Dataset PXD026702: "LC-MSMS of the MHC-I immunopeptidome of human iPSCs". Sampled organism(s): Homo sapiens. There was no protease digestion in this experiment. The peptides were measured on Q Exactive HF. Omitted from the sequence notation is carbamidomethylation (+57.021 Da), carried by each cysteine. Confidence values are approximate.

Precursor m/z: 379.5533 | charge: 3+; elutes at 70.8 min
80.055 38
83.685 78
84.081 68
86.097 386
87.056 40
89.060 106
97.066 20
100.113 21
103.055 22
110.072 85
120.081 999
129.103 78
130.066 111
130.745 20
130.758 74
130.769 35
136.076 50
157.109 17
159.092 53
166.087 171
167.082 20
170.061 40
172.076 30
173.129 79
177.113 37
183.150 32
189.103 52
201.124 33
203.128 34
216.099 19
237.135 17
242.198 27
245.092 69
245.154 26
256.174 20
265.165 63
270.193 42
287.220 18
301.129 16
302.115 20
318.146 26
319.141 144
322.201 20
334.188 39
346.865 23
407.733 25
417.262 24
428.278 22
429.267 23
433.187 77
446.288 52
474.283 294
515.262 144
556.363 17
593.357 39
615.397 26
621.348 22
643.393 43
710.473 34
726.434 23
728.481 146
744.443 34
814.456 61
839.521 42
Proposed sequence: KKWISLTNF
Probability correct: 98%
Alternative assignments: n/a
Modified residues: none; Monoisotopic mass: 1135.6390 Da; Intensity explained: 46%; Protein: Protein AAR2 homolog (AAR2, Q9Y312); Location: 131-139; Taxon: Homo sapiens; Precursor neutral mass: 1135.638 Da; Order not fixed by the main ion series: W3-I4, L6-T7
Fragment annotation:
imm. F: 120.08
imm. L/I: 86.10
y1: 166.09
int IS-CO: 173.13
b2++: 129.10
imm. K-NH3: 84.08
imm. W: 159.09
b5: 643.39
b7-H2O: 839.52
imm. N: 87.06
int IS: 201.12
a5: 615.40
b7++: 429.27
b5++: 322.20
int TN: 216.10
b4: 556.36
Probably co-isolated: RIFGFPVHY (3+, m/z 379.21): b2 270.19, y2 319.14, b3 417.26, b4 474.28, y4 515.26, b5 621.35